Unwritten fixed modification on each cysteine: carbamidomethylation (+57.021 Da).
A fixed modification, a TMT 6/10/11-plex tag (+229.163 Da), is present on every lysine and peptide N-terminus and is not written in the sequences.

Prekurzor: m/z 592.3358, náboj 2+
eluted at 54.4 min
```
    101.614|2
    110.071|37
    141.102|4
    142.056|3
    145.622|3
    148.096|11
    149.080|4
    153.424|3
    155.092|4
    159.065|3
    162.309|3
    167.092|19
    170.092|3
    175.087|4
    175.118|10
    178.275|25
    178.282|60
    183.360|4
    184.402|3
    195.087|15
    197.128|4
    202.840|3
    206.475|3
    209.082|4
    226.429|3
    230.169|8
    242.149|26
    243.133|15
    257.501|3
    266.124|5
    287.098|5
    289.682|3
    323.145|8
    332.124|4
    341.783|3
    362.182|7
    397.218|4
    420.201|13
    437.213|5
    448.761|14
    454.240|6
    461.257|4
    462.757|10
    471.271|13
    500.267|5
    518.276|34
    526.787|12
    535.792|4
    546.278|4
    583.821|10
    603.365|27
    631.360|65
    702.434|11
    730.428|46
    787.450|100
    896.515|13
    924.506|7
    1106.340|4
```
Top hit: SGSGLVGHQL (confidence 0.99)
Modifications: only the fixed ones | Chemical formula: C48[13C]4H87N14[15N]O16 | Theoretical neutral mass: 1182.6560 Da | Error: +0.9 ppm | Protein match: Clusterin (CLU, P25473) | Observed mass: 1182.657 Da | Termini: one end was not made by the enzyme | Order not fixed by the main ion series: S1-S3
Peaks accounted for: 787.450 (b7), 631.360 (b5), 730.428 (b6), 110.071 (imm(H)), 518.276 (b4), 603.365 (a5), 242.149 (y2-18), 167.092 (int(GH-28)), 243.133 (y2-17), 195.087 (int(GH)), 896.515 (a8), 526.787 (b9^2+), 702.434 (a6), 462.757 (b8^2+), 583.821 (p-17^2+), 323.145 (int(GHQ)), 230.169 (whole tag), 924.506 (b8), 454.240 (y4), 266.124 (int(HQ)), 500.267 (b4-18), 437.213 (y4-17), 397.218 (y3), 461.257 (b3)

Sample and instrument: Organisms in this study: Canis lupus familiaris and Angiostrongylus vasorum. Recorded for this sample: material: plasma (citrate); health: healthy; tmt channels: Angiostrongylus vasorum ESP-treated and PBS control, 5 dogs each; extract: post-polymer N-terminal peptides (TAILS). The sample was digested using trypsin. Mass spectrometer: Orbitrap Fusion Lumos. Fragmentation method: HCD.